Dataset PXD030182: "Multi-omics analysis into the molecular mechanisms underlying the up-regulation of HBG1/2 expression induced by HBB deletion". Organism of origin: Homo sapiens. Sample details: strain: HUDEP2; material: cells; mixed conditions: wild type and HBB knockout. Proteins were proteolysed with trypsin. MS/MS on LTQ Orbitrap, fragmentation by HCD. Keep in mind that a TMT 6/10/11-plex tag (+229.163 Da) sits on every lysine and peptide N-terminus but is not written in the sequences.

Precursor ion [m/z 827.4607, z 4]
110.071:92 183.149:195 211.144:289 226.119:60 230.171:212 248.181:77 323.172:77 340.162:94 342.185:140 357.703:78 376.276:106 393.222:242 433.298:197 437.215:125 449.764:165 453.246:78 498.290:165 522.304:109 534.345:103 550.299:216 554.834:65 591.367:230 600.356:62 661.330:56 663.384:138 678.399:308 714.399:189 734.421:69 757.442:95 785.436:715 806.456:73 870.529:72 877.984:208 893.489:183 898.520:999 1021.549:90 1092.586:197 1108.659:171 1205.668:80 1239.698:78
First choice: IQENALPLMLAEPPQNLIAQSQSGTGK (99%)
Modifications: only the fixed ones
Chemical formula: C139[13C]8H246N36[15N]2O45S
Calculated monoisotopic mass: 3305.8059 Da
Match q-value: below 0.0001
Order not shown by the fragments: I1-E3, P7-L8, L10-E12, P13-L17
Assignments: 183.149: LP-CO internal | 211.144: LP internal | 226.119: PQ internal | 230.171: tag ion | 323.172: PPQ internal | 340.162: PQN internal | 342.185: PLM internal | 376.276: y1 | 433.298: y2 | 437.215: PPQN internal | 453.246: PQNL internal | 534.345: y3 | 550.299: PPQNL internal | 591.367: y4 | 600.356: b3 | 663.384: PPQNLI internal | 678.399: y5 | 714.399: b4 | 757.442: a5 | 785.436: b5 | 806.456: y6 | 870.529: a6 | 877.984: y15^2 | 893.489: y7 | 898.520: b6 | 1021.549: y8 | 1092.586: y9 | 1108.659: b8 | 1205.668: y10 | 1239.698: b9